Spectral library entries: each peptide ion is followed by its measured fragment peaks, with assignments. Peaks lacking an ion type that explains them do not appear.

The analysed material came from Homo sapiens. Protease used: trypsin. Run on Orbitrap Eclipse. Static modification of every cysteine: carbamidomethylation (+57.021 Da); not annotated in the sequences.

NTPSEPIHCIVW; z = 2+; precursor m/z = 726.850
159.092 21 immonium W
188.102 70 a2
205.097 63 y1
216.098 50 b2
286.140 100 int(TPS)
304.166 42 y2
411.186 39 int(PSEP)
566.268 19 b10-H2O^2
619.309 27 y10^2
714.340 18 y5
720.384 28 int(PIHCIV)
924.476 28 y7
1237.609 79 y10
1248.603 29 b11
Match confidence: 99%

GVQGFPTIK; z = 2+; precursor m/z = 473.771
86.096 23 immonium L/I
101.071 25 immonium Q
120.081 23 immonium F
129.102 79 a2
130.087 8 y1-NH3
147.113 15 y1
157.097 24 b2
187.144 100 int(TI-CO)
215.139 26 int(TI)
260.198 8 y2
361.244 8 y3
386.723 33 y7-H2O^2
458.298 49 y4
605.367 10 y5
662.388 46 y6
773.424 22 y7-NH3
790.447 24 y7
Match confidence: 99%